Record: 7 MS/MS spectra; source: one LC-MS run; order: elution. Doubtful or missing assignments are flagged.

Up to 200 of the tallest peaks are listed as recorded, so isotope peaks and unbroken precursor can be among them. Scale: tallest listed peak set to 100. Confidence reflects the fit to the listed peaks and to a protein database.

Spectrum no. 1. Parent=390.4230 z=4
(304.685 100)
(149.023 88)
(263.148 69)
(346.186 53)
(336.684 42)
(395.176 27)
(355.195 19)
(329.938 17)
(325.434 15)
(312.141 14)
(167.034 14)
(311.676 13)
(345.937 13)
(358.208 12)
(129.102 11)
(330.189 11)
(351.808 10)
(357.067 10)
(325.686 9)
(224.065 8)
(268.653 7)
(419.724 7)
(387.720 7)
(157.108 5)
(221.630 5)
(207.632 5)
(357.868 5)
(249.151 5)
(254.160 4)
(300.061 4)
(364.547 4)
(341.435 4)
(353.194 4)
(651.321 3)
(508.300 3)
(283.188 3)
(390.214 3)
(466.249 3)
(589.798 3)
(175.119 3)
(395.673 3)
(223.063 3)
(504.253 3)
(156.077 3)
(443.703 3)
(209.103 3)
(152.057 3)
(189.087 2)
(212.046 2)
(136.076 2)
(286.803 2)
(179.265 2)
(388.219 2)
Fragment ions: b2++ 157.108; y1 175.119; b3++ 221.630; b4-H3PO4++ 263.148; y5-CH4SO++ 304.685; b5-H3PO4++ 311.676; b4++ 312.141; y5++ 336.684; b6-H3PO4++ 395.176; y7-H3PO4++ 419.724; b7-H3PO4++ 443.703
Match: RRET(+79.97)PS(+79.97)PRPM(+15.99)R
ID confidence: 99%
Formula: C56H101N23O23P2S | Backbone bonds with an ion: 5 of 10

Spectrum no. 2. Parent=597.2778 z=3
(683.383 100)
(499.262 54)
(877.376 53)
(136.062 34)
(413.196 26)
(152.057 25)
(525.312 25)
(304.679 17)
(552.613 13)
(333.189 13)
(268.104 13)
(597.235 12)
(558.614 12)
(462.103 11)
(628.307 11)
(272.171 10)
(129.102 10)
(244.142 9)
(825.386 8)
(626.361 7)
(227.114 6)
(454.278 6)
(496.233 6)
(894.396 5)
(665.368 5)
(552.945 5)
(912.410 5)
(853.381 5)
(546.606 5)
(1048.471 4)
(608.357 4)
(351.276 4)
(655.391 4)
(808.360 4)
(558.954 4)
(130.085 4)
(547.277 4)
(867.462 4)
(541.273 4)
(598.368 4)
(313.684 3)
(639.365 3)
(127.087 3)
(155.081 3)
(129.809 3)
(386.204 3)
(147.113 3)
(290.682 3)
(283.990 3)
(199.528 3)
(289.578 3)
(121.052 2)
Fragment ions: int GP-CO 127.087; y1-H2O 129.102; y1-NH3 130.085; y1 147.113; int GP 155.081; b2-NH3 227.114; b2 244.142; b6-H2O++ 304.679; b6++ 313.684; b7-H2O++ 333.189; y3-H2O 386.204; y7-H3PO4++ 413.196; b4 454.278; b5 525.312; y4 541.273; a6 598.368; b6-H2O 608.357; b6 626.361; y5 628.307; a7 655.391; b7-H2O 665.368; b7 683.383; y7-H3PO4 825.386; b9 867.462; y8-H3PO4 912.410
Match: SRPLATGPSS(+79.97)QSHQEK
ID confidence: 90%
Formula: C70H117N24O29P | Backbone bonds with an ion: 9 of 15

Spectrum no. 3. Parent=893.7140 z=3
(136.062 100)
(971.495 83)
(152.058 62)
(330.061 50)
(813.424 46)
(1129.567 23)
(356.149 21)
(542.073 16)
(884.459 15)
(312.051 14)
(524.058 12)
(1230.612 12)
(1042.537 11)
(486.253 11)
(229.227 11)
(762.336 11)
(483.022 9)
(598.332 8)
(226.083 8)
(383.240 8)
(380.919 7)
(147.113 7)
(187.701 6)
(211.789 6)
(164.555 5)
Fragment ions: y1 147.113; y3 383.240; y9++ 486.253; y5 598.332; y7 813.424; y8 884.459; y9 971.495; y10 1042.537; y11 1129.567; y12 1230.612
Match: ASNTS(+79.97)T(+79.97)PTKGNTETSASASQTNHVK
ID confidence: 20%
Competing matches: AS(+79.97)NTST(+79.97)PTKGNTETSASASQTNHVK - 15%; ASNT(+79.97)ST(+79.97)PTKGNTETSASASQTNHVK - 10%; AS(+79.97)NTS(+79.97)TPTKGNTETSASASQTNHVK - 5%

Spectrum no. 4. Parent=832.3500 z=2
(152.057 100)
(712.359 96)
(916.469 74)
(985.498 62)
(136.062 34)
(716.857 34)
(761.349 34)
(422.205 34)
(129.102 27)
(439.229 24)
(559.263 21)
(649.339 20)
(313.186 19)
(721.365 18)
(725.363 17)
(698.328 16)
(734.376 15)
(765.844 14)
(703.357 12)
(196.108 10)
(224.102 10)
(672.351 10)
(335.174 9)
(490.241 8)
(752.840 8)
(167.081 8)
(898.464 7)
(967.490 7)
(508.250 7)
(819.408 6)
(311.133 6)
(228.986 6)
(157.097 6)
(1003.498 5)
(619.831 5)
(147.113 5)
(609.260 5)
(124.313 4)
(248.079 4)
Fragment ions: y1-H2O 129.102; y1 147.113; int PSK 313.186; y3 335.174; y4 422.205; y5 559.263; y12-H3PO4++ 649.339; y6 672.351; y12++ 698.328; y7 819.408; y8-H2O 898.464; y8 916.469; y9-H3PO4 985.498
Match: TS(+79.97)PSKS(+79.97)PFLHSGMK
ID confidence: 60%
Competing matches: TS(+79.97)PS(+79.97)KSPFLHSGMK - 30%; T(+79.97)SPSKS(+79.97)PFLHSGMK - 5%

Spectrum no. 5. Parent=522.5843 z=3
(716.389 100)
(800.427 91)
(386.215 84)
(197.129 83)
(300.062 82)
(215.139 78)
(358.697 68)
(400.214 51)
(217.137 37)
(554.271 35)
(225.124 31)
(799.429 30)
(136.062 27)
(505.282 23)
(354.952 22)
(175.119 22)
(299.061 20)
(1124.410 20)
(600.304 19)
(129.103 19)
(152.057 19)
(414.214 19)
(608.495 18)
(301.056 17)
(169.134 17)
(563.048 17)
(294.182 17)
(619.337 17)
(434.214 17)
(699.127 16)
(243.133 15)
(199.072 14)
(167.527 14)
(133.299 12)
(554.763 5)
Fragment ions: y1 175.119; a2 215.139; b2-H2O 225.124; b2 243.133; y6++ 358.697; y7-H3PO4++ 400.214; y3 434.214; y9-H3PO4++ 505.282; y9++ 554.271; y5 619.337; y6 716.389; y7-H3PO4 799.429
Match: ELESPLT(+79.97)PGKVC(+57.02)R
ID confidence: 99%
Formula: C63H109N18O24PS | Backbone bonds with an ion: 6 of 12

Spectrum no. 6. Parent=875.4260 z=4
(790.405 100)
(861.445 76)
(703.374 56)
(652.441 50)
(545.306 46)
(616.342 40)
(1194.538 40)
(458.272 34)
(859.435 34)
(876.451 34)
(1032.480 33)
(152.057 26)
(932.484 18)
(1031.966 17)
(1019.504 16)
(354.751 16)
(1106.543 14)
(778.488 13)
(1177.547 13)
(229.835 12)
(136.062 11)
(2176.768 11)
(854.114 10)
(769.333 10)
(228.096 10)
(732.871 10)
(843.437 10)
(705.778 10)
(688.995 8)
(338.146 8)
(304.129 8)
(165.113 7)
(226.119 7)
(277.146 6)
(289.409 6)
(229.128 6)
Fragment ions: int PAG 226.119; b5-NH3++ 304.129; y4 458.272; y5 545.306; y6 616.342; y7 703.374; y8 790.405; y9-H2O 843.437; y9 861.445; y10 932.484; y11 1019.504; b21-NH3++ 1032.480; y12 1106.543; b11 1194.538
Match: INKTS(+79.97)PVTASDPAGPSYAAATLQASSAASSASPVSR
ID confidence: 65%
Competing matches: INKT(+79.97)SPVTASDPAGPSYAAATLQASSAASSASPVSR - 10%; INKTSPVT(+79.97)ASDPAGPSYAAATLQASSAASSASPVSR - 5%

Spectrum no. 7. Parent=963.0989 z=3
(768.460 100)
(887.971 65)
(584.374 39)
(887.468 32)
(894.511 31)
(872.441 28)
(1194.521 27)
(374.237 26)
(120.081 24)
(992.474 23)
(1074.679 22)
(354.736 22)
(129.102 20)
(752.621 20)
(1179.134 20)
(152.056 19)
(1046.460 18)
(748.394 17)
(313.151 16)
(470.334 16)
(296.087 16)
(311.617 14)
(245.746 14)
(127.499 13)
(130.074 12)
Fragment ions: F immonium 120.081; y1-H2O 129.102; int PNT 313.151; y4 374.237; y6 584.374; y8 768.460; y18-H3PO4++ 872.441; y10-H3PO4 894.511; y10 992.474; b10 1046.460; y12 1194.521
Match: MQNNSSPSISPNTSFTSDGS(+79.97)PSPLGGIK
ID confidence: 60%

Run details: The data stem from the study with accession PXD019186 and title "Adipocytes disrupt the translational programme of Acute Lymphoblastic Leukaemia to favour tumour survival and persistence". Sampled organism(s): Homo sapiens. Proteins were cut into peptides with trypsin. Tandem mass spectra were obtained on Q Exactive.